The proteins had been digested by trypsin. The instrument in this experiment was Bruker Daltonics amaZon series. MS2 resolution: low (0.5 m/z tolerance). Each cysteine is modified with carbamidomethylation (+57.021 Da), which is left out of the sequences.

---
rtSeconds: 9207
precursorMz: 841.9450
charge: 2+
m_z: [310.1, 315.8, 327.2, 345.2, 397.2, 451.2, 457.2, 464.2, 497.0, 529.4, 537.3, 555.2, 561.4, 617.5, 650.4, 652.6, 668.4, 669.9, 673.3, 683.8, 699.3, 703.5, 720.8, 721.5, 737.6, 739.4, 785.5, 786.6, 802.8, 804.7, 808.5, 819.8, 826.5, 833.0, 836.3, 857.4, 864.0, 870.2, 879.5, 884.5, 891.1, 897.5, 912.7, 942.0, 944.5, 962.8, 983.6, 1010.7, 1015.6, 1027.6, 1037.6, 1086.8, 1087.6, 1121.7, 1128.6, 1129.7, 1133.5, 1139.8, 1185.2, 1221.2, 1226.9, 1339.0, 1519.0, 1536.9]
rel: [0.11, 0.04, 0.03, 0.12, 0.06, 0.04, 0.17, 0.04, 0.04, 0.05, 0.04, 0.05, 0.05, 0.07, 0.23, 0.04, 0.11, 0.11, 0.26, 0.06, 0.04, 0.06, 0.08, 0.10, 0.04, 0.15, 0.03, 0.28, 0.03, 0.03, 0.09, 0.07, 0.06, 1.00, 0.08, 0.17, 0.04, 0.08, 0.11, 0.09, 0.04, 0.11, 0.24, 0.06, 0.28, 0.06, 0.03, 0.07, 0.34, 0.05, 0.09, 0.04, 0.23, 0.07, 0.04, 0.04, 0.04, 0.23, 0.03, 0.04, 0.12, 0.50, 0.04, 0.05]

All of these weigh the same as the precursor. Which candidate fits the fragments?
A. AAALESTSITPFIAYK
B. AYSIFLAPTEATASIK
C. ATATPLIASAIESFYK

Candidate C.

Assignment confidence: almost certain
Peak assignments: 310.1 (y2) | 327.2 (b4-H2O) | 345.2 (b4) | 457.2 (y3) | 537.3 (b6-H2O) | 555.2 (b6) | 650.4 (b7-H2O) | 668.4 (b7) | 669.9 (y12 2+) | 673.3 (y5) | 720.8 (y13 2+) | 721.5 (b8-H2O) | 739.4 (b8) | 786.6 (y6) | 808.5 (b9-H2O) | 826.5 (b9) | 833.0 (prec-H2O 2+) | 857.4 (y7) | 879.5 (b10-H2O) | 897.5 (b10) | 944.5 (y8) | 1010.7 (b11) | 1015.6 (y9) | 1121.7 (b12-H2O) | 1128.6 (y10) | 1139.8 (b12) | 1226.9 (b13) | 1339.0 (y12) | 1519.0 (b15-H2O) | 1536.9 (b15)